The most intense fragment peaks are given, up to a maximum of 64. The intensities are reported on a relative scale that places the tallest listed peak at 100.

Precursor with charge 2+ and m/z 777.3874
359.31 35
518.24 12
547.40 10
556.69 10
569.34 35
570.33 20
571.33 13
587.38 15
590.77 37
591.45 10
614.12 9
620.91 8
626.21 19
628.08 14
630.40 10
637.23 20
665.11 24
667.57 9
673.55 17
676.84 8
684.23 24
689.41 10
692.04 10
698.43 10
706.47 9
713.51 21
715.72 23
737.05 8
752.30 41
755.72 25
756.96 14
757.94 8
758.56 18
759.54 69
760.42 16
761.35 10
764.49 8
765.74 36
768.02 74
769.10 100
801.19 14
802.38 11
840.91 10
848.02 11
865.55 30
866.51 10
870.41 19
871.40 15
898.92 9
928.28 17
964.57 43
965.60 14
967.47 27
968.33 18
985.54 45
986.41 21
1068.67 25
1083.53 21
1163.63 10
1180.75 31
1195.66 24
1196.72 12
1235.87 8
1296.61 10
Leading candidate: KEDITPADDPIPDK
Assignment confidence: 99%
Theoretical neutral mass: 1552.7621 Da; Backbone bonds with an ion: 7 of 13; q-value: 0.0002; Protein: Calnexin (KP509_38G034600, A0A8T2Q3P9); Order taken from the database: P6-D9, P10-I11, P12-K14
Marked peaks: 768.02 -> p-H2O++; 985.54 -> b9+; 359.31 -> y3+; 569.34 -> y5+; 967.47 -> y9+ or b9-H2O+; 1068.67 -> y10+; 684.23 -> y6+ or b6+; 1195.66 -> b11+; 986.41 -> b9+ M+1; 713.51 -> y13++; 870.41 -> y8+ or b8+; 587.38 -> b5+; 1196.72 -> b11+ M+1; 1163.63 -> y11-H2O+; 591.45 -> y11++; 1296.61 -> y12+; 737.05 -> b7-H2O+

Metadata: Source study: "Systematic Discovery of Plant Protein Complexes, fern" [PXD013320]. The specimen is from Ceratopteris richardii. Sample conditions: run type: fraction series; material: frond extract; extract: native extract, size exclusion chromatography. Digestion of the proteins employed trypsin. Measurements were performed with Orbitrap Fusion as the instrument. Fragments were measured at unit resolution, so match them within 0.5 m/z.